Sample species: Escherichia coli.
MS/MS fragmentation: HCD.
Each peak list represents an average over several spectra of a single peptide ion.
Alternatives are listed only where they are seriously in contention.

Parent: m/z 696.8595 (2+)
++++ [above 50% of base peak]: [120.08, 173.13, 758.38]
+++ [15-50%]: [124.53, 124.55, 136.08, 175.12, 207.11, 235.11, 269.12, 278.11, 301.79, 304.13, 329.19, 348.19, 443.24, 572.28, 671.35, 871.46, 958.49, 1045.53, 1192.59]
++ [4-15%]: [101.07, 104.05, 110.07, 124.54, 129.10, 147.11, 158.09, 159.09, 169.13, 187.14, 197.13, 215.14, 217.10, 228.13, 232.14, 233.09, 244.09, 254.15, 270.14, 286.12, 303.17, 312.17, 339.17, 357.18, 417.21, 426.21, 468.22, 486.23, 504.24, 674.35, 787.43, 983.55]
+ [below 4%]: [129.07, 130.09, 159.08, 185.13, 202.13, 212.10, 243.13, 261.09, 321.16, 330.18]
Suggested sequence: SLFSSISVENPGR, very high, 99%
Modifications: none; Molecular formula: C60H97N17O21; Monoisotopic mass: 1391.7045 Da; Cleavages seen: 11 of 12; Stretches of unproven order: S1-L2
Peak identities: 175.12 [y1], 232.14 [y2], 329.19 [y3], 443.24 [y4], 572.28 [y5], 671.35 [y6], 758.38 [y7], 871.46 [y8], 958.49 [y9], 1045.53 [y10], 1192.59 [y11], 348.19 [b3], 158.09 [y1-NH3], 312.17 [y3-NH3], 426.21 [y4-NH3], 330.18 [b3-H2O], 417.21 [b4-H2O], 504.24 [b5-H2O], 173.13 [a2], 207.11 [internal-FS-CO], 212.10 [internal-NP], 217.10 [internal-FS-H2O], 235.11 [internal-FS], 244.09 [internal-EN], 269.12 [internal-NPG], 120.08 [immonium F]